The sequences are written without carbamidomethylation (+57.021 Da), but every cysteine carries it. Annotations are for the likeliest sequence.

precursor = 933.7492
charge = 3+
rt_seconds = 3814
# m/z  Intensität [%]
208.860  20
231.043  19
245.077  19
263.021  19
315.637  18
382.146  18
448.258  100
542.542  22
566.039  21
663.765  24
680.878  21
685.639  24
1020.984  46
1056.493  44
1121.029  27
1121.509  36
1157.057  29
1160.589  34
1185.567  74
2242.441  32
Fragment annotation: {"y12": 1160.59, "y21^2": 1020.98, "y22^2": 1056.49, "y23^2": 1121.03, "b2": 245.08}
Putative peptide: DEGEGAEASVGAGDHQEPGVETVGESASK
Assignment confidence: 60%

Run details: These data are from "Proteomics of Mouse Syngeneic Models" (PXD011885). The sample comes from Mus musculus. The sample: strain: F9; tumor type: teratocarcinoma; extract: membrane-enriched fraction. The digesting enzyme was trypsin. The peptide ions were fragmented by HCD; the mass spectrometer was Q Exactive.